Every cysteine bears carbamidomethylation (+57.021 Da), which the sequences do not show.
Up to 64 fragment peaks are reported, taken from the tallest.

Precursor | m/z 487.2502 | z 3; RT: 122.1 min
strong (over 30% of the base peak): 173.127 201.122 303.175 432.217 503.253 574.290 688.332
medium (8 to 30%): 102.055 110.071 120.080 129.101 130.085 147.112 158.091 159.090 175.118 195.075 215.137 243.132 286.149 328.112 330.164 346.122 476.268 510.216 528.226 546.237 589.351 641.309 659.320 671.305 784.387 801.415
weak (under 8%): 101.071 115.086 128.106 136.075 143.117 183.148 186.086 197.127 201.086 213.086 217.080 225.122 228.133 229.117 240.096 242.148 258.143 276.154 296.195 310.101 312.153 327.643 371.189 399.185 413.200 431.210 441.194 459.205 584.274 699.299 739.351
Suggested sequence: SLETDLLNAAEQR
Chance of being right: 99%
Competing matches: none found
Molecular formula: C60H102N18O24
Explained intensity: 74%
Protein match: Myosin-10-like (myh14, A0A671X9Y8)
Position in protein: 1042-1054
Peak labels: 173.127 a2 | 688.332 y6 | 503.253 y4 | 432.217 y3 | 303.175 y2 | 574.290 y5 | 201.122 b2 | 175.118 y1 | 671.305 y6-NH3 | 330.164 b3 | 546.237 b5 | 346.122 int. ETD | 102.055 Imm-E | 659.320 b6 | 528.226 b5-H2O | 801.415 y7 | 158.091 y1-NH3 | 641.309 b6-H2O | 328.112 int. ETD-H2O | 243.132 int. LE | 215.137 int. LE-CO | 286.149 y2-NH3 | 784.387 y7-NH3 | 186.086 int. NA | 413.200 b4-H2O | 312.153 b3-H2O | 217.080 int. TD | 459.205 int. LETD | 229.117 int. DL | 431.210 b4 | 201.086 int. AE | 228.133 int. LN | 101.071 Imm-Q | 225.122 int. LE-H2O

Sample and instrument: Organism: Sparus aurata. Sample details: material: skin mucus; treatment: hypoxia. The proteins were cleaved with trypsin. MS/MS acquired on Q Exactive.